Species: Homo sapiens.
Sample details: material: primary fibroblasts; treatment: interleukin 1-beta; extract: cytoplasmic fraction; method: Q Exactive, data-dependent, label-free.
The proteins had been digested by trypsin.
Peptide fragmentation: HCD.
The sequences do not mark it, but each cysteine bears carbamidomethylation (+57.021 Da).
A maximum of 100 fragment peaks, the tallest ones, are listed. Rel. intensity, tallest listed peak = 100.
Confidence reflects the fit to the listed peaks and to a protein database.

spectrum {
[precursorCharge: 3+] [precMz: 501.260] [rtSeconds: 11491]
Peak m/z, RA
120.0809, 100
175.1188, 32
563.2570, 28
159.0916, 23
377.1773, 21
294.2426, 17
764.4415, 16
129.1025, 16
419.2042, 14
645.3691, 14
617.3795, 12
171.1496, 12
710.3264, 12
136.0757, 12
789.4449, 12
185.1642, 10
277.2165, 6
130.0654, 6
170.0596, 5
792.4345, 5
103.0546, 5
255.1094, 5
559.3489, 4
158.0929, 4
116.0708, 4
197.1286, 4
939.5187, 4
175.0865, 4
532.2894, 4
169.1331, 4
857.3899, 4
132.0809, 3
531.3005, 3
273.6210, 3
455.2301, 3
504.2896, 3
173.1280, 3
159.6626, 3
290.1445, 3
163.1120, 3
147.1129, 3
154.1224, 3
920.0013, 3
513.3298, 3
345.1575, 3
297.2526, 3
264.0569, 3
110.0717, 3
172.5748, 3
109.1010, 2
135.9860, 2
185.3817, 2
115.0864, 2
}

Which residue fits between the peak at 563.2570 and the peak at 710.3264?
A difference of 147.0694 is observed; it matches phenylalanine (F), residue mass 147.0684.

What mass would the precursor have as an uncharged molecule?
Multiplying (m/z − 1.00728) by 3 gives a neutral mass of 1500.758 Da.

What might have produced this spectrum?
- FDRLLFFWSDR (confident, 99%)

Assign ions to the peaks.
120.0809 → imm F
175.1188 → y1
563.2570 → y4
159.0916 → imm W
377.1773 → y3
764.4415 → a6
419.2042 → b3
645.3691 → b5
617.3795 → a5
710.3264 → y5
792.4345 → b6
158.0929 → y1-NH3
939.5187 → b7
532.2894 → b4
857.3899 → y6
273.6210 → y4-NH3^2
504.2896 → a4
290.1445 → y2

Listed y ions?
y1, y2, y3, y4, y5 and y6.

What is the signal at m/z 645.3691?
The signal at m/z 645.3691 corresponds to b5, namely the first 5 residues (FDRLL), charge 1+.